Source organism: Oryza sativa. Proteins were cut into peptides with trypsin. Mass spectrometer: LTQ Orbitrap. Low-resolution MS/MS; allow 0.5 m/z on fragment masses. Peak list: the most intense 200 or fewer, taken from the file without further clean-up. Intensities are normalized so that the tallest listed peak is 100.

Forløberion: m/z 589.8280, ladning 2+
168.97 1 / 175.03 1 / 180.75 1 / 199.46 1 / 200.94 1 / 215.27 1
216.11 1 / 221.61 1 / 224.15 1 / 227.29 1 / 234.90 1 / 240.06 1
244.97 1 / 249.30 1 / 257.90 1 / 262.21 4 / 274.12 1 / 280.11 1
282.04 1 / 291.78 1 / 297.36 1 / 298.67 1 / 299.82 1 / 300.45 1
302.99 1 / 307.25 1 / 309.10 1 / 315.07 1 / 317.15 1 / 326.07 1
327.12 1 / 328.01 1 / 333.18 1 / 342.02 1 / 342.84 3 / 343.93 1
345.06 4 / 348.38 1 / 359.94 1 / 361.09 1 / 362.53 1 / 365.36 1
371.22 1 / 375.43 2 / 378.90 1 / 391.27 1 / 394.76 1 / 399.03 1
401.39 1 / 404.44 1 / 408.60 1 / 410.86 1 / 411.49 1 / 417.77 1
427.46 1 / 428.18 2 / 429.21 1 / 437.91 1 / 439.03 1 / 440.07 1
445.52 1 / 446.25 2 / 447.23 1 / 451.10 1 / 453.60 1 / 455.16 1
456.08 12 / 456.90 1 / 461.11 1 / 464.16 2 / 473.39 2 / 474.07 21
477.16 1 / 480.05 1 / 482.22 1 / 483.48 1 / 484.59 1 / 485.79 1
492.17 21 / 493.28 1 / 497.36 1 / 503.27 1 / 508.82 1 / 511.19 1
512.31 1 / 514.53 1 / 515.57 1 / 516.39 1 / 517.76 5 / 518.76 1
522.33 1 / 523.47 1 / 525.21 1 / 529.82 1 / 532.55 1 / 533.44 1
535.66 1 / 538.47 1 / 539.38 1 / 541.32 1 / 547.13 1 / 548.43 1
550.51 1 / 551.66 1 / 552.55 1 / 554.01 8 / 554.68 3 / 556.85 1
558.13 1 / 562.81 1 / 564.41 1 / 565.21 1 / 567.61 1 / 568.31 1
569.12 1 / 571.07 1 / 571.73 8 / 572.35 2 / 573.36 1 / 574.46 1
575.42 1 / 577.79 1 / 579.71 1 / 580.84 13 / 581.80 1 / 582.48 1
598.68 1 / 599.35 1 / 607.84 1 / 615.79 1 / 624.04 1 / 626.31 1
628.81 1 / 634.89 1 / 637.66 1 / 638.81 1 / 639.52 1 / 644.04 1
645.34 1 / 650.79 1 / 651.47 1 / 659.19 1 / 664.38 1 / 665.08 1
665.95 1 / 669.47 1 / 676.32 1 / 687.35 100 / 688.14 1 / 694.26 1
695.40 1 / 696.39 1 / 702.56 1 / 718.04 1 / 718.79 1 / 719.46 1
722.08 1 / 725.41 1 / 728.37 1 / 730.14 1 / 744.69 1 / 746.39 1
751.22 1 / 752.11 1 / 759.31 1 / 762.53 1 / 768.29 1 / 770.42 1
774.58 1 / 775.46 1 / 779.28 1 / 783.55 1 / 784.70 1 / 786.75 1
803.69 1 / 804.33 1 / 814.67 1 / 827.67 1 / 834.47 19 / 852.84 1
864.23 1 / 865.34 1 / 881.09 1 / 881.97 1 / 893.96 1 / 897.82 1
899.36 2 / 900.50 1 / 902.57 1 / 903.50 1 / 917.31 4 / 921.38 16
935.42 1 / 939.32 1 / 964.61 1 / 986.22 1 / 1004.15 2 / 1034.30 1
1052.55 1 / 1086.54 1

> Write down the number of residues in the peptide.
11 amino acid residues.

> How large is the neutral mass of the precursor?
Evaluating 2 × (m/z − 1.00728) gives 1177.641 Da.

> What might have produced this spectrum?
GSLSFPSQISR (99%)

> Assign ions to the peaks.
262.21: y2, 687.35: y6, 834.47: y7, 921.38: y8, 517.76: y9^2, 345.06: b4, 492.17: b5, 917.31: b9, 572.35: y5-H2O, 474.07: b5-H2O, 464.16: a5, 580.84: prec-H2O^2, 493.28: b5 M+1, 573.36: y5-H2O M+1

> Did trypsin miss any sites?
None were missed.